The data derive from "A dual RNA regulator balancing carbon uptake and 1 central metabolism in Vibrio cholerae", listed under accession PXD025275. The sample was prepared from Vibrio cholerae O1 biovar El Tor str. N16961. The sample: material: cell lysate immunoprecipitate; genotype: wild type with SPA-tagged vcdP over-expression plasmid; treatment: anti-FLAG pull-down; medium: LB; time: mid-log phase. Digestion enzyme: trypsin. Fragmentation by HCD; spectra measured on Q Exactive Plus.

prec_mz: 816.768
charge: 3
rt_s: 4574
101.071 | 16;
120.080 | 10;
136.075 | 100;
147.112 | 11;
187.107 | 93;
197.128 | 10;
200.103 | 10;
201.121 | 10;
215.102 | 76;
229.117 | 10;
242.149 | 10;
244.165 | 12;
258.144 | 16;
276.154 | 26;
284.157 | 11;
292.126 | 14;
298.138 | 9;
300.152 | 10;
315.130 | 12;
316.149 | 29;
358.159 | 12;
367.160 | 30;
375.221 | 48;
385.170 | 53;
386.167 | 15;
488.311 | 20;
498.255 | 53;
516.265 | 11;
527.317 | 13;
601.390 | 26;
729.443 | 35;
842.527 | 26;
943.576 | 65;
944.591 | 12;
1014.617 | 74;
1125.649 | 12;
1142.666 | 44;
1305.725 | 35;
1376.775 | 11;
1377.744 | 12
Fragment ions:
- imm Q, 101.07
- imm Y, 136.08
- y1, 147.11
- a2, 187.11
- int. AQ, 200.10
- int. VT, 201.12
- b2, 215.10
- int. VE, 229.12
- int. IQ, 242.15
- y2-H2O, 258.14
- y2, 276.15
- int. YQ, 292.13
- b3-H2O, 298.14
- int. DAQ, 315.13
- b3, 316.15
- int. LED, 358.16
- y3, 375.22
- b4-H2O, 385.17
- int. DAQA, 386.17
- y4, 488.31
- b5-H2O, 498.26
- b5, 516.27
- y5, 601.39
- y6, 729.44
- y7, 842.53
- y8, 943.58
- y9, 1014.62
- y10-NH3, 1125.65
- y10, 1142.67
- y11, 1305.73
- y12, 1376.78
Best candidate: DVTSLLEDAQAYQATIQLLVEK (prob. 99%)
Chemical formula: C108H178N26O38 | Explained intensity: 89% | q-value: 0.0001 | Source protein: Adenine phosphoribosyltransferase (apt, Q9KT52) | Stretches of unproven order: D1-V2, S4-L5, L6-Q10